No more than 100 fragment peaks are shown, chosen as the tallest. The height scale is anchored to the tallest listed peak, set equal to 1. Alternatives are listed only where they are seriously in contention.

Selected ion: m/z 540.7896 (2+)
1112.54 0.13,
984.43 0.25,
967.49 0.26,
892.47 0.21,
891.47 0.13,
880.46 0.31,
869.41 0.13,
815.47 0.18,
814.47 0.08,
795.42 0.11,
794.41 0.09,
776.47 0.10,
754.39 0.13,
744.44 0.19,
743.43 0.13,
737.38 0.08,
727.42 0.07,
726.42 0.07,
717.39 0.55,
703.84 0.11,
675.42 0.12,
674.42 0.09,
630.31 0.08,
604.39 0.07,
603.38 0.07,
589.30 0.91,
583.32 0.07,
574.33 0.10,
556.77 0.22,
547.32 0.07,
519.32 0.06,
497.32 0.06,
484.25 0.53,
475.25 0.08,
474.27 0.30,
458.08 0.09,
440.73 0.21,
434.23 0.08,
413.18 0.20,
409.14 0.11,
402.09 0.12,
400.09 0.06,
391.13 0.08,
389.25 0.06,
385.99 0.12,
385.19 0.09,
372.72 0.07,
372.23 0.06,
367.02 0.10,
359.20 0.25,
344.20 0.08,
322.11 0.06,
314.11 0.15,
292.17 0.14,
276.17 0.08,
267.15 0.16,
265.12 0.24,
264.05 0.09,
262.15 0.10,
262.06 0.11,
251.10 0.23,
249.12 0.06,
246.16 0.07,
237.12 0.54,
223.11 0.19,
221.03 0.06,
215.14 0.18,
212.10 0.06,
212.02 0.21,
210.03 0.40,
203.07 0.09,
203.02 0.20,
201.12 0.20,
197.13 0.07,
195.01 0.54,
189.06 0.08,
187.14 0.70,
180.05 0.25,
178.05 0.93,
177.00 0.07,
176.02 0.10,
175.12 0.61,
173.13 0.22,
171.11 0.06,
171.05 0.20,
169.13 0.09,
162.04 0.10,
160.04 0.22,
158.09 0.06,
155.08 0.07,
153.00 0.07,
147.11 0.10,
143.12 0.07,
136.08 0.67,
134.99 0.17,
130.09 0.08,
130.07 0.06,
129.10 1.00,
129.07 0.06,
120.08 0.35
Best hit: ISYKDALDR, 0.99
Mods: none | Calculated monoisotopic mass: 1079.5611 Da | Precursor error: +3.3 ppm | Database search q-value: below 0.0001 | Neutral mass: 1079.565 Da | Residues the ladder does not order: A6-D8
Labelled peaks: 175.12 is y1; 474.27 is y4; 589.30 is y5; 717.39 is y6; 359.20 is y6(2+); 880.46 is y7; 440.73 is y7(2+); 967.49 is y8; 484.25 is y8(2+); 201.12 is b2; 158.09 is y1-NH3; 173.13 is a2; 136.08 is immonium Y

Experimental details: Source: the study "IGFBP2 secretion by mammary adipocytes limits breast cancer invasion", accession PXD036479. The biological source of the sample is Homo sapiens. The sample: material: conditioned medium; extract: GFP-trap immunoprecipitation after DTBP cross-linking. Digestion was done with trypsin. Mass spectrometer Q Exactive HF, fragmentation HCD.